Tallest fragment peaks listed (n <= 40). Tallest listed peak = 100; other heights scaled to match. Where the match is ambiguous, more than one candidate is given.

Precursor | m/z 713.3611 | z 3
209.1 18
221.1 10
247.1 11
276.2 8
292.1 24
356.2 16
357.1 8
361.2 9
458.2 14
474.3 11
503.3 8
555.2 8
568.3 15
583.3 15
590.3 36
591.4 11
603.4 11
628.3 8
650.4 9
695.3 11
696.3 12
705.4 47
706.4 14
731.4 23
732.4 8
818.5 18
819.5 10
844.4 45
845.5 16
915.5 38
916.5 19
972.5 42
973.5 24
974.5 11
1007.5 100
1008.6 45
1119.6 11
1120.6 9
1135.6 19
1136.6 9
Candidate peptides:
#1 AHFKDFTATFGPLDSLNTR 0.99
Modifications: none
Formula: C97H144N26O29
Theoretical neutral mass: 2137.0593 Da
Error: +1.0 ppm
Explained intensity: 45%
Bond coverage: 10 of 18
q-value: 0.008
From protein: Pyruvate carboxylase, mitochondrial (PC, P11498)
Location: 1018-1036
Observed mass: 2137.061 Da
Termini: one end was not made by the enzyme
Order not fixed by the main ion series: A1-H2, K4-T9, L16-N17, T18-R19
Fragment matches: {"276.2": "y2", "503.3": "y4", "590.3": "y5", "705.4": "y6", "818.5": "y7", "915.5": "y8", "458.2": "y8²⁺", "972.5": "y9", "1119.6": "y10", "209.1": "b2", "356.2": "b3", "603.4": "b11-H2O²⁺", "591.4": "y5+i", "706.4": "y6+i", "819.5": "y7+i", "916.5": "y8+i", "973.5": "y9+i", "1120.6": "y10+i"}

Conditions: Origin (species): Homo sapiens. The sample: strain: HEK293A; material: cells; genotype: co-transfected NTD-RRP1B and CTD-PP1g split TurboID; treatment: biotin labeling; time: 4 h biotin labeling; extract: streptavidin affinity purification, on-bead digestion. Digestion enzyme: trypsin. The peptide ions were fragmented by HCD; the mass spectrometer was LTQ Orbitrap. MS2 resolution: low (0.5 m/z tolerance).